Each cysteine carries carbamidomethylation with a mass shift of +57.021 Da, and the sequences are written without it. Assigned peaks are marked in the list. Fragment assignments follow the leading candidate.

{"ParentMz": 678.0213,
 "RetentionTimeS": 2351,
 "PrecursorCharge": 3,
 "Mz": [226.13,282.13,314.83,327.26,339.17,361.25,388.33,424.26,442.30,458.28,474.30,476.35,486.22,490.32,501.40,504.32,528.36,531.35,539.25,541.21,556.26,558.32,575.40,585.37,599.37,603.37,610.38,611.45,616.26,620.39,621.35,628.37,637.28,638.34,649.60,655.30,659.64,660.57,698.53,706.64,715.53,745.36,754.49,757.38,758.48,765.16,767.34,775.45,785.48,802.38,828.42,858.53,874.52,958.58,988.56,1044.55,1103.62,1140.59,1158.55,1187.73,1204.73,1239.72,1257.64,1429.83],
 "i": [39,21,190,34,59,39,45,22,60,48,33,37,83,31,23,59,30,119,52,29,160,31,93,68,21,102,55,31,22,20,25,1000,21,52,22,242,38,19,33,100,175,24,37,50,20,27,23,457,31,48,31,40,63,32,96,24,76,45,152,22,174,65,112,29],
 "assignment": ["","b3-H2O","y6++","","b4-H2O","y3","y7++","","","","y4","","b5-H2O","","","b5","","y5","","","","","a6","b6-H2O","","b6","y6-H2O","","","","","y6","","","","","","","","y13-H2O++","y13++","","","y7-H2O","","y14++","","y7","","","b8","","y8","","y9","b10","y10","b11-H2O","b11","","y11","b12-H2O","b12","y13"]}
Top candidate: EGIGFVPQTDNVFPGLSVR
P(correct): 0.99
Formula: C92H142N24O28
Monoisotopic mass: 2031.0425 Da
Precursor error: -0.2 ppm
Explained intensity: 72%
Backbone bonds with an ion: 11 of 18
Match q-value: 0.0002
Stretches of unproven order: E1-F5, P7-Q8, S17-R19

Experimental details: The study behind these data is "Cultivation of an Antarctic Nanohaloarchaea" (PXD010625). Experimental condition: run type: fraction series; organism: Candidatus Nanohaloarchaeum antarcticus with Halorubrum lacusprofundi (enrichment co-culture); material: cells (whole cell protein extract); extract: SDS-PAGE gel slice, in-gel trypsin digest; fraction: gel slice below 52 kDa. Proteins were digested with trypsin. Instrument = Orbitrap Fusion Lumos. Low-resolution MS/MS; allow 0.5 m/z on fragment masses.